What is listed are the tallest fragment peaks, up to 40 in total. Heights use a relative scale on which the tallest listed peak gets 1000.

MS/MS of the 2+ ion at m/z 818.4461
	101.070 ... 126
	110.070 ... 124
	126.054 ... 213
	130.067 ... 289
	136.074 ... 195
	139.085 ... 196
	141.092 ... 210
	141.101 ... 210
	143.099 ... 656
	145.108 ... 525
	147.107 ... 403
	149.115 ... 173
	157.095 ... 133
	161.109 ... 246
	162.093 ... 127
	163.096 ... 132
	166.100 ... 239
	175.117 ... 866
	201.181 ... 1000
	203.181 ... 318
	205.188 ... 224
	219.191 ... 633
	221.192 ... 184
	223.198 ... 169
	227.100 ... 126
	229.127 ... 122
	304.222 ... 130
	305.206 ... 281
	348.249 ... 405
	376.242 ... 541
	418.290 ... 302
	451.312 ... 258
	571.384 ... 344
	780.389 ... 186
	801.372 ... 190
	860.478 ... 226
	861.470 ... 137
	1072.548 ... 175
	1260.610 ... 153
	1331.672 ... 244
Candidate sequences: {"(+304.21)-ATSPDSSDVIIAR": "90%"}
Mods: an iTRAQ 8-plex tag on the N-terminus
Molecular formula: C62[13C]7H118N19[15N]O25
Calculated monoisotopic mass: 1634.8782 Da
Mass error: -0.3 ppm
Intensity explained: 19%
Protein match: Cuticular protein 49Ae (Cpr49Ae, Q95RB2)
Protein positions: 64-76
Organism: Drosophila melanogaster
Order taken from the database: A1-S3, P4-D5, S6-D8, V9-A12
Fragment ions:
m/z 175.117: y1
m/z 229.127: y2-17
m/z 348.249: a1
m/z 571.384: y5
m/z 860.478: y8
m/z 1072.548: y10

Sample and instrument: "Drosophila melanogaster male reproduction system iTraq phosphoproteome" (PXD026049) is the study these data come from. Taxonomy: Drosophila melanogaster. Conditions of this sample: material: male reproductive system (testis, accessory gland, ejaculatory duct, ejaculatory bulb); extract: TiO2 phosphopeptide enrichment; mixed conditions: Wolbachia wMel-infected and uninfected males, 3 replicates each. Proteolysis was carried out with trypsin. Setup: Q Exactive HF, HCD.